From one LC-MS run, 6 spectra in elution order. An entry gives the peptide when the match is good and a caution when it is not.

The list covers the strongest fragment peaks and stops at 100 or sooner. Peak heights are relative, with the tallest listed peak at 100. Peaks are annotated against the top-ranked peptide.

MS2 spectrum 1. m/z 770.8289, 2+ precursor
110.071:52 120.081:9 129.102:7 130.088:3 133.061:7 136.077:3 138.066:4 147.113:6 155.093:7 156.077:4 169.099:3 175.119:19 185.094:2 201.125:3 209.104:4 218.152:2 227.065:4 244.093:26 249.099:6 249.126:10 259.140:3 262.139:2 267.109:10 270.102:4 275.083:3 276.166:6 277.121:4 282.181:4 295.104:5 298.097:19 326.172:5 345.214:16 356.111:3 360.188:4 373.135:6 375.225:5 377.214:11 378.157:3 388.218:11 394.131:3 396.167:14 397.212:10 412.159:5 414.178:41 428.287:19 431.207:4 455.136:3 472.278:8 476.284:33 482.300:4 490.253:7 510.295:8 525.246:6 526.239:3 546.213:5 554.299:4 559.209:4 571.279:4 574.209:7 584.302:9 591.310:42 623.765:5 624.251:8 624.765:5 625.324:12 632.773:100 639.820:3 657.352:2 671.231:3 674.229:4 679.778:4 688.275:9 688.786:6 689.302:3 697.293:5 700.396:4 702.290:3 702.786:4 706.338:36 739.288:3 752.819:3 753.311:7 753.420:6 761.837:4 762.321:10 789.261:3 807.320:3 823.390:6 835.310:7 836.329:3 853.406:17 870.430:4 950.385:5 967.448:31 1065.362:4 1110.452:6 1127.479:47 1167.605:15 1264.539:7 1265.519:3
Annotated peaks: imm(H) (110.071); imm(F) (120.081); y1 (175.119); internal VT (201.125); internal EH-H2O (249.099); a2 (249.126); y2-NH3 (259.140); internal EH (267.109); internal HC[+57.0215]-CO (270.102); internal C[+57.0215]N (275.083); y2 (276.166); b2 (277.121); internal HC[+57.0215] (298.097); y3-NH3 (360.188); y3 (377.214); b3-H2O (396.167); b3 (414.178); y4 (476.284); a4 (546.213); internal HC[+57.0215]NF (559.209); b4 (574.209); y5 (591.310); y10-H2O++ (623.765); y10++ (632.773); b5-NH3 (671.231); y11-NH3++ (688.786); y11++ (697.293); y6 (706.338); p-NH3++ (762.321); y7 (853.406); y8 (967.448); y9-NH3 (1110.452); y9 (1127.479); y10 (1264.539)
Match: FEHC[+57.0215]NFN[+0.9840]DVTTR
Est. probability: 99%
From protein: CD59 glycoprotein (CD59, P13987) | Location: 67-78 | Organism: Homo sapiens | Residues whose order the peaks leave open: none

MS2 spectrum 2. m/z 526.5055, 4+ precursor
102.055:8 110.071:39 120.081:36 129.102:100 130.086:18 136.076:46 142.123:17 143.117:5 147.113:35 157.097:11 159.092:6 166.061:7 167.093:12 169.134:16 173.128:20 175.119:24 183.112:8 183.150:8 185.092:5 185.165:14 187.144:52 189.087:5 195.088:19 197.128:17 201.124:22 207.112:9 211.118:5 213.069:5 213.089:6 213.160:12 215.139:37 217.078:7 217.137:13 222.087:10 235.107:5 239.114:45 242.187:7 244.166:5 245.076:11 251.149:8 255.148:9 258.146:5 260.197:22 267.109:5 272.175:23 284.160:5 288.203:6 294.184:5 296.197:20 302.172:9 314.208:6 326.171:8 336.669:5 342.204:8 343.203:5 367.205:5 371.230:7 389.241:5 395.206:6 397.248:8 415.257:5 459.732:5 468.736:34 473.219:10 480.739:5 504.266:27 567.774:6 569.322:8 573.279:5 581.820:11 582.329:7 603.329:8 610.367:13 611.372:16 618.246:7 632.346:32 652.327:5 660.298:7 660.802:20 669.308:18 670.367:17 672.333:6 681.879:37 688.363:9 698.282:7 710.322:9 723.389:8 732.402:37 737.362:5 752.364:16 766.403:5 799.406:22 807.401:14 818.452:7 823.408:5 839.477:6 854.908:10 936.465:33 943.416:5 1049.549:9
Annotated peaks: imm(E) (102.055); imm(H) (110.071); a2 (129.102); y1-NH3 (130.086); imm(Y) (136.076); y1 (147.113); b2 (157.097); y2-H2O (242.187); b3 (258.146); y2 (260.197); y5++ (302.172); internal PID (326.171); y3-H2O (371.230); y3 (389.241); b4 (395.206); y4 (504.266); y5 (603.329); b12-H2O++ (660.298); b12++ (669.308); y6 (766.403); y14++ (854.908)
Match: GVTHPIDYHTTDYVDEIK
Est. probability: 99%
Residues whose order the peaks leave open: G1-V2, P5-D12

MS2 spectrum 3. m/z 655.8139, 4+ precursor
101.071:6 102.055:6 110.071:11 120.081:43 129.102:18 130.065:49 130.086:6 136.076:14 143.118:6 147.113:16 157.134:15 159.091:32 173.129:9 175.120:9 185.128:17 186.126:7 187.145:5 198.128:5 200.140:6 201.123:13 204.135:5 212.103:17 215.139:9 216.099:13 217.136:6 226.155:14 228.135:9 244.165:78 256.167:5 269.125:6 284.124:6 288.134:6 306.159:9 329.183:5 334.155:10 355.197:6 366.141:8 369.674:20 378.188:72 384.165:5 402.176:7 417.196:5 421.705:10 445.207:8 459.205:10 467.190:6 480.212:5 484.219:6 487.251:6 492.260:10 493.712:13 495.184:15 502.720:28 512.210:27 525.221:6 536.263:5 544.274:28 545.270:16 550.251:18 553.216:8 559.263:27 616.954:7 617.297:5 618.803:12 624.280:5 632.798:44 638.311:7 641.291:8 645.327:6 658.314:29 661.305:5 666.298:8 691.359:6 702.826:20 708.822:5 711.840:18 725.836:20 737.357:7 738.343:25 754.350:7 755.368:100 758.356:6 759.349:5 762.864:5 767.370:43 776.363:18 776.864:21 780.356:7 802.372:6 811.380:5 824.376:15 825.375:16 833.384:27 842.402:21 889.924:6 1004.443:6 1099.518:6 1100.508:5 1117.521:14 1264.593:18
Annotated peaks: imm(E) (102.055); imm(H) (110.071); imm(F) (120.081); y1-H2O (129.102); y1-NH3 (130.086); y1 (147.113); imm(W) (159.091); internal SI-CO (173.129); internal IN-CO (200.140); internal SI (201.123); internal PN (212.103); internal TN (216.099); y2-H2O (226.155); internal IN (228.135); y2 (244.165); internal PNG (269.125); internal GEP (284.124); internal WT (288.134); internal FW-CO (306.159); internal TNL (329.183); internal FW (334.155); y3-H2O (355.197); y8-NH3++ (369.674); y8++ (378.188); internal WTN-H2O (384.165); internal WTN (402.176); y9++ (421.705); b9++ (459.205); y5 (487.251); b10-H2O++ (493.712); b10++ (502.720); internal PNGGGE (512.210); a6 (525.221); y6 (544.274); b11-H2O++ (550.251); b6 (553.216); b11++ (559.263); b12-NH3++ (624.280); b12++ (632.798); y7-NH3 (641.291); y7 (658.314); b7 (666.298); b13++ (725.836); y8-H2O (737.357); y8-NH3 (738.343); y8 (755.368); b14++ (776.363); b14++ isotope (776.864); b24+++ (825.375); b15++ (833.384); y9 (842.402); b16++ (889.924); b10 (1004.443); b11-H2O (1099.518); b11 (1117.521); b12 (1264.593)
Match: FN[-17.0265]GGGHINHSIFWTNLSPNGGGEPK
Est. probability: 60%
Competing matches: FNGGGHIN[-17.0265]HSIFWTNLSPNGGGEPK (5%)
The fragments leave the site open.

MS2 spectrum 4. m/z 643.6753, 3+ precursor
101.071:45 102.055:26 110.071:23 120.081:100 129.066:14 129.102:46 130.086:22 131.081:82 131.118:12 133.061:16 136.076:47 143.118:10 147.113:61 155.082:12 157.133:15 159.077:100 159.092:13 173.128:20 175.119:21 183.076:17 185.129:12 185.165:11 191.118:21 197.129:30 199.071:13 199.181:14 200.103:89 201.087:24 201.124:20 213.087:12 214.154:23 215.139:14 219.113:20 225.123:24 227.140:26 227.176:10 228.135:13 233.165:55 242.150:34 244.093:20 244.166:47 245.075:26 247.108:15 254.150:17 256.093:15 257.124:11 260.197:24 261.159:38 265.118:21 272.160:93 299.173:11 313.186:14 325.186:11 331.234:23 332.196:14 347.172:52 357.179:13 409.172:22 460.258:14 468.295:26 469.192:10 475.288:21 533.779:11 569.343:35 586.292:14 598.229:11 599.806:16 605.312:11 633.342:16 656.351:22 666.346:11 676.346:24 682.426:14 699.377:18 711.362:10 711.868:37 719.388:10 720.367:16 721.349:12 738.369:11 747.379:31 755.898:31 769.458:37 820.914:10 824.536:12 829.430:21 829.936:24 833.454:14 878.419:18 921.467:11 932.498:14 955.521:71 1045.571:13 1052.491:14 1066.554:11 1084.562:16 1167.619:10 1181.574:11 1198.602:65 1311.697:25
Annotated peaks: imm(Q) (101.071); imm(E) (102.055); imm(H) (110.071); imm(F) (120.081); y1-H2O (129.102); y1-NH3 (130.086); a2 (131.081); y1 (147.113); internal AL-CO (157.133); b2 (159.077); internal SI-CO (173.128); internal AL (185.129); internal FA-CO (191.118); internal IT-H2O (197.129); internal AQ (200.103); internal SI (201.124); internal QI-CO (214.154); internal IT (215.139); internal FA (219.113); internal IN (228.135); internal LF-CO (233.165); internal QI (242.150); internal NQ[+0.9840] (244.093); a3 (244.166); b3-H2O (254.150); y2 (260.197); internal LF (261.159); b3 (272.160); internal AQI (313.186); y3 (331.234); internal ALF (332.196); internal FAQ (347.172); internal INQ[+0.9840] (357.179); internal LFAQ (460.258); y4 (468.295); y10-H2O++ (533.779); y5 (569.343); y11++ (599.806); y12++ (656.351); y6 (682.426); y13-NH3++ (711.868); y14-NH3++ (747.379); y14++ (755.898); y7 (769.458); y15-NH3++ (820.914); y15++ (829.430); y15++ isotope (829.936); y9 (955.521); y10-H2O (1066.554); y10 (1084.562); y11-NH3 (1181.574); y11 (1198.602); y12 (1311.697)
Match: SALFAQINQ[+0.9840]GESITHALK
Est. probability: 85%
Competing matches: SALFAQIN[+0.9840]QGESITHALK (15%)
The fragments leave the site open.
From protein: Adenylyl cyclase-associated protein 1 (Cap1, P40124) | Location: 254-271 | Organism: Mus musculus | Residues whose order the peaks leave open: S1-A2, A5-Q6, G10-E11

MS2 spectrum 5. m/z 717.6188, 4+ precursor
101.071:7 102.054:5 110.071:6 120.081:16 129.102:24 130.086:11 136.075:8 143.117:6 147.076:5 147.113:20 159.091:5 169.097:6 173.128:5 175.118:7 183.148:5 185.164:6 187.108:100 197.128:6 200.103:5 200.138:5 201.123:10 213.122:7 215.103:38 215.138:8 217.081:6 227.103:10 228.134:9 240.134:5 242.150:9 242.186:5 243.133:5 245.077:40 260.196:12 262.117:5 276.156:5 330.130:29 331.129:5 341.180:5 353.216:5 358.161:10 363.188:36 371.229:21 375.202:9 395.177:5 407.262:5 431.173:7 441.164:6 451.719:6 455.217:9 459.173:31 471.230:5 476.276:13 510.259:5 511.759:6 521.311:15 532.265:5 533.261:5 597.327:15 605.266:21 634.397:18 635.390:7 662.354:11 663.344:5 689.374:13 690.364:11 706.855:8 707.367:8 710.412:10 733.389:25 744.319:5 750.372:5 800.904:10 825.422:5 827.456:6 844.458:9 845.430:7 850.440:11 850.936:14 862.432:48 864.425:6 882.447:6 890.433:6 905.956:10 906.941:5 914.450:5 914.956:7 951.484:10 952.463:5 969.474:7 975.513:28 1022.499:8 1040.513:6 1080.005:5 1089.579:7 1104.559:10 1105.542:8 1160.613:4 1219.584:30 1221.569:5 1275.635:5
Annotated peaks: imm(Q) (101.071); imm(E) (102.054); imm(H) (110.071); imm(F) (120.081); y1-H2O (129.102); y1-NH3 (130.086); y1 (147.113); b2 (242.186); y2 (260.196); b3-H2O (353.216); internal ELD (358.161); b3 (371.229); internal INF (375.202); y3 (407.262); b10-H2O++ (511.759); y4 (521.311); b5 (597.327); y5 (634.397); y13++ (706.855); b6 (710.412); y14++ (750.372); y15++ (800.904); b7 (825.422); y16++ (850.440); y16++ isotope (850.936); b8-H2O (864.425); b8 (882.447); y17-NH3++ (905.956); y17++ (914.450); y17++ isotope (914.956); b9-H2O (951.484); b9-NH3 (952.463); b9 (969.474); b10-H2O (1022.499); b10 (1040.513); y10 (1089.579); y11 (1160.613); y12 (1275.635)
Match: KIEPELDGSAQVTSHDASTN[-17.0265]GLINFIK
Est. probability: 70%

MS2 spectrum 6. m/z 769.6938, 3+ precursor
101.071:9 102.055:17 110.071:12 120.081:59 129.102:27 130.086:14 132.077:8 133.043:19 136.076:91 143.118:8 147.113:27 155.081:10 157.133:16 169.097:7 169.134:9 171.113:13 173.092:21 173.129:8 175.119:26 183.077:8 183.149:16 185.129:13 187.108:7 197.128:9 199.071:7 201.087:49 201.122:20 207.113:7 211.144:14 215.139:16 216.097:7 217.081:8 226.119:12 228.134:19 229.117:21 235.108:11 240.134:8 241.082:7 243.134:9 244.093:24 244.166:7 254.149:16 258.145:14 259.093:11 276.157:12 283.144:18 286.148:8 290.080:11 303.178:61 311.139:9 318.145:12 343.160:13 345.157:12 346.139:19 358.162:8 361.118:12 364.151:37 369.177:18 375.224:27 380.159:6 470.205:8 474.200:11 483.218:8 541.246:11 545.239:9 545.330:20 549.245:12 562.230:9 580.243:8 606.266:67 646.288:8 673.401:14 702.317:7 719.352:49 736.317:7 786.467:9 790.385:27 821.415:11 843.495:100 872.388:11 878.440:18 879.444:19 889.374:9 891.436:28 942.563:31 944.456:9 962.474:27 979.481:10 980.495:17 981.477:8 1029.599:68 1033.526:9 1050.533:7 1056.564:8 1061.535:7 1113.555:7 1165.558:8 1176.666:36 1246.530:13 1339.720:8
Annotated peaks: imm(Q) (101.071); imm(E) (102.055); imm(C(cam)) (133.043); a2 (157.133); y1 (175.119); b2 (185.129); internal GAD (244.093); y2-NH3 (286.148); y2 (303.178); internal GADV (343.160); b3 (345.157); internal VEE (358.162); internal C[+57.0215]EA (361.118); b4 (474.200); b5 (545.239); y4 (549.245); y5 (606.266); b6 (646.288); y6 (719.352); y7 (790.385); b9 (889.374); y8 (891.436); y9-H2O (944.456); y9 (962.474); y10 (1061.535); b12 (1246.530)
Match: ALC[+57.0215]EATGADVEEVATAIGMDQR
Est. probability: 99%
Residues whose order the peaks leave open: A1-L2, G7-D9, V10-E12, M19-D20

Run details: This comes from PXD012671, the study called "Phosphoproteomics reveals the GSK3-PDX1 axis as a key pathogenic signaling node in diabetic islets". Organisms in this study: Homo sapiens and Mus musculus. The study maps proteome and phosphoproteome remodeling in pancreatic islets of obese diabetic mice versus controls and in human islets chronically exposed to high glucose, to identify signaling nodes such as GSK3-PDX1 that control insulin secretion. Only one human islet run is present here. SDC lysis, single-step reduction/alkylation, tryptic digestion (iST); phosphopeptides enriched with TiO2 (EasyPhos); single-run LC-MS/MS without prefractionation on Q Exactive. Conditions of this sample: material: pancreatic islets. enzyme=trypsin. Mass spectrometer Q Exactive, fragmentation HCD.